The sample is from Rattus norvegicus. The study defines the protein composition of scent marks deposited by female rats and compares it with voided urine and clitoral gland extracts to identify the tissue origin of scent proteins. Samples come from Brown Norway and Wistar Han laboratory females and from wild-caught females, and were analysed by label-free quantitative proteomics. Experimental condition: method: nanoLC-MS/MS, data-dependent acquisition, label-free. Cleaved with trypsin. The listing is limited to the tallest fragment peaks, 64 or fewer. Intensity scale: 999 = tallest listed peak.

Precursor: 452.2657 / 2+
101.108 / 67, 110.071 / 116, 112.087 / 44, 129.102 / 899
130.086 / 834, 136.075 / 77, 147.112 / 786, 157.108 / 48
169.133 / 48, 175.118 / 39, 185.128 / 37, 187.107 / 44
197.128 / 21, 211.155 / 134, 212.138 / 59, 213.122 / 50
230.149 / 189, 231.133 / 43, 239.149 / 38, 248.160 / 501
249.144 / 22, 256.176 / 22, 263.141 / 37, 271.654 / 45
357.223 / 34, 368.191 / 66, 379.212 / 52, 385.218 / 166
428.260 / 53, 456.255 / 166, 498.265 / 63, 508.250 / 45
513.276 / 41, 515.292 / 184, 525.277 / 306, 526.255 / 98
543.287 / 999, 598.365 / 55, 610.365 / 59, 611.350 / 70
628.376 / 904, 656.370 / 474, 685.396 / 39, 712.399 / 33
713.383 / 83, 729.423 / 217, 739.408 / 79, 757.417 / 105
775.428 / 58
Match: RVEASITK
ID confidence: near certain, 99%
Modifications: none; Chemical formula: C38H70N12O13; Precursor mass error: -1.9 ppm; Intensity explained: 85%; Bonds covered: 6 of 7; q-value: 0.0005; Order not fixed by the main ion series: R1-V2
Interpreted peaks: 101.108: K immonium | 112.087: R-NH3 immonium | 129.102: y1-H2O | 130.086: y1-NH3 | 147.112: y1 | 230.149: y2-H2O | 231.133: y2-NH3 | 239.149: b2-NH3 | 248.160: y2 | 256.176: b2 | 263.141: b5-H2O++ | 357.223: a3 | 368.191: b3-NH3 | 379.212: b7++ | 385.218: b3 | 428.260: a4 | 456.255: b4 | 515.292: a5 | 525.277: b5-H2O | 526.255: b5-NH3 | 543.287: b5 | 628.376: a6 | 656.370: b6 | 729.423: a7 | 739.408: b7-H2O | 757.417: b7